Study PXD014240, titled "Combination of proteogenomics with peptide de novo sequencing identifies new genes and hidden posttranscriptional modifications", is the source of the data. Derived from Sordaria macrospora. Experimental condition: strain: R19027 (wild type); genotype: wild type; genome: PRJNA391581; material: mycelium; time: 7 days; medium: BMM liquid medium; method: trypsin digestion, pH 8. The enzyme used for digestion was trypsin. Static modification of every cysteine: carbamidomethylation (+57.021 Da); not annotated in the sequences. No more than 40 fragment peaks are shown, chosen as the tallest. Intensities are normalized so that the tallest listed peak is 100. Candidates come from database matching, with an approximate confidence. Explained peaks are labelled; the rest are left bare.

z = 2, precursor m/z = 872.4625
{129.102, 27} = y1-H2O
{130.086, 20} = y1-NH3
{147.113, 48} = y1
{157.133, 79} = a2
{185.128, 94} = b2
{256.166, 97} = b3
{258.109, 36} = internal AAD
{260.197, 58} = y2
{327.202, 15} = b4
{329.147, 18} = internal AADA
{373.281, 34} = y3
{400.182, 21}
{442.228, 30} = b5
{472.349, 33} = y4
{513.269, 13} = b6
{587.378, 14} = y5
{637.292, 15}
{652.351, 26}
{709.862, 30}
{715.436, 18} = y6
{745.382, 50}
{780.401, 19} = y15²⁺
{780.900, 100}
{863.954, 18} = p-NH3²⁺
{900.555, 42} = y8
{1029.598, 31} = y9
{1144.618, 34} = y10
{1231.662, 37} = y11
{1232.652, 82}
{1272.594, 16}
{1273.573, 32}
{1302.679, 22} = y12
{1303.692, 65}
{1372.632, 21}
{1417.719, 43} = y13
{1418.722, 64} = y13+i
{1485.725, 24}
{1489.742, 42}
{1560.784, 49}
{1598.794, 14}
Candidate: AIAADASDEGKQDVLLK
Conf.: 0.99
PTMs: none
Calculated monoisotopic mass: 1742.9050 Da
Share of listed intensity explained: 62%
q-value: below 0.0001
Taxon: Sordaria macrospora
Neutral mass: 1742.910 Da
Stretches of unproven order: A1-I2, G10-K11